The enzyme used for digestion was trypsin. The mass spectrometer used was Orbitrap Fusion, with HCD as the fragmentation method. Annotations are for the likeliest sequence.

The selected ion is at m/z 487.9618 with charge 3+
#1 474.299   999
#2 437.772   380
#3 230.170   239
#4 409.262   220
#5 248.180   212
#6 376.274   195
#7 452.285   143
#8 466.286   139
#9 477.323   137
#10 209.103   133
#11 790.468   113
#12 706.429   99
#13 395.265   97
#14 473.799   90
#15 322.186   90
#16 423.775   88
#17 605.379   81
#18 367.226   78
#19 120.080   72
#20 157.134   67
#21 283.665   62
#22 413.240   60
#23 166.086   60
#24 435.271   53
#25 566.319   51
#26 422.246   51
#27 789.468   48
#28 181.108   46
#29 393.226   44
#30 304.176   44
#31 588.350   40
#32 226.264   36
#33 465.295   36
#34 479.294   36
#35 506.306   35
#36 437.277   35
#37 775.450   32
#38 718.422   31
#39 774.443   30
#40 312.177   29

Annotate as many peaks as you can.
230.170 tag ion
376.274 y_1
477.323 y_2
706.429 y_4
322.186 b_3
605.379 y_3
157.134 a_2
413.240 y_5-H2O²⁺
435.271 int HALL
422.246 y_5²⁺
393.226 b_4
304.176 b_3-H2O
588.350 y_3-NH3
506.306 b_5

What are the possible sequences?
LAHALLHTQTK[+229.1629] (confidence 0.99)

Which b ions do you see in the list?
b3, b4 and b5.

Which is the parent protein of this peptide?
Rab3 GTPase-activating protein non-catalytic subunit (RAB3GAP2, Q9H2M9), residues 1312 to 1322.